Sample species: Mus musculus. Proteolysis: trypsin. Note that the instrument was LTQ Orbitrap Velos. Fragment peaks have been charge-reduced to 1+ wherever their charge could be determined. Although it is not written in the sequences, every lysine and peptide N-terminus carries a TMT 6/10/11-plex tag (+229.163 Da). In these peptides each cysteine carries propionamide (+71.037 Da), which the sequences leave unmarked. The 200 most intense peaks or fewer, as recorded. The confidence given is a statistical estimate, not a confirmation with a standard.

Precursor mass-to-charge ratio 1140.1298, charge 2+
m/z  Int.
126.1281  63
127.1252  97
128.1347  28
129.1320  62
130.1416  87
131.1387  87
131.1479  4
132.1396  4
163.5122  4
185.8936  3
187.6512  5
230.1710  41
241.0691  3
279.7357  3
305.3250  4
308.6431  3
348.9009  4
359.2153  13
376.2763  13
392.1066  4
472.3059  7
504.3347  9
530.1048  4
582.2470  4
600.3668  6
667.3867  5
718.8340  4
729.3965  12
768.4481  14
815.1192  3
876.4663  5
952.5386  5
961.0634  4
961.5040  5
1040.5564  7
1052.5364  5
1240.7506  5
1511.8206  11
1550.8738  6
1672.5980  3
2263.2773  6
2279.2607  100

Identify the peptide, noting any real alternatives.
ELQEFYKDTYQK
Assignment confidence: 0.99
Lower-ranked matches: none

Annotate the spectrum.
| m/z | ion |
|---|---|
| 376.2763 | y1 +K |
| 504.3347 | y2 +Q |
| 667.3867 | y3 +Y |
| 768.4481 | y4 +T |
| 1240.7506 | y6 +KD |
| 1550.8738 | y8 +FY |
| 359.2153 | b1 +E |
| 472.3059 | b2 +L |
| 600.3668 | b3 +Q |
| 729.3965 | b4 +E |
| 876.4663 | b5 +F |
| 1511.8206 | b8 +YKD |
| 2279.2607 | precursor |
| 230.1710 | tag ion |
| 126.1281 | reporter ion |
| 127.1252 | reporter ion |
| 128.1347 | reporter ion |
| 129.1320 | reporter ion |
| 130.1416 | reporter ion |
| 131.1387 | reporter ion |
| 131.1479 | reporter ion |